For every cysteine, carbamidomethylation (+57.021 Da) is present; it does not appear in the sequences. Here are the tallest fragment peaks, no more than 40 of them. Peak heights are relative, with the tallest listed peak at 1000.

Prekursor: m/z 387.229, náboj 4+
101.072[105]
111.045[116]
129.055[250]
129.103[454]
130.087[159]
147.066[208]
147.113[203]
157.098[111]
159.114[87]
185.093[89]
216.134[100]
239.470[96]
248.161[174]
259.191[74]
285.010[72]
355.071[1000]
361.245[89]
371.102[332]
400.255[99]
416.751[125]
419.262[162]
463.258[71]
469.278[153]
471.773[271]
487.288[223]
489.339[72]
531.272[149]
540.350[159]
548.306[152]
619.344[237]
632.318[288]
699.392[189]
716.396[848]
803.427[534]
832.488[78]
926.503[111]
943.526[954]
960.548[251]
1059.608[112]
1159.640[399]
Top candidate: SKIASVQNTQKITK
P(correct): 0.99
PTMs: none
Formula: C66H120N20O22
Theoretical neutral mass: 1544.8886 Da
Share of listed intensity explained: 39%
Protein match: ATP synthase gamma chain (atpG, P0ABA8)
Protein positions: 9-22
Organism: Escherichia coli
Measured neutral mass: 1544.887 Da
Assigned peaks:
| m/z | ion |
|---|---|
| 147.113 | y1 |
| 248.161 | y2 |
| 361.245 | y3 |
| 489.339 | y4 |
| 832.488 | y7 |
| 416.751 | y7 2+ |
| 960.548 | y8 |
| 1059.608 | y9 |
| 216.134 | b2 |
| 400.255 | b4 |
| 487.288 | b5 |
| 129.103 | y1-H2O |
| 130.087 | y1-NH3 |
| 943.526 | y8-NH3 |
| 471.773 | y8-H2O 2+ |
| 469.278 | b5-H2O |
| 101.072 | Imm-Q |

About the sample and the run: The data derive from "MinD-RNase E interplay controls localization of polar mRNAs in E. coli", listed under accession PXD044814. Organism: Escherichia coli. Recorded for this sample: strain: chi1488 (minicell-producing); material: minicells (cell poles); extract: anti-GFP pull-down of MS2-GFP-bound RNA, on-bead tryptic digest. The digestion used trypsin. Acquisition was done on Q Exactive Plus. The peak lists were processed by MaxQuant, which moves fragments of known charge to their 1+ m/z.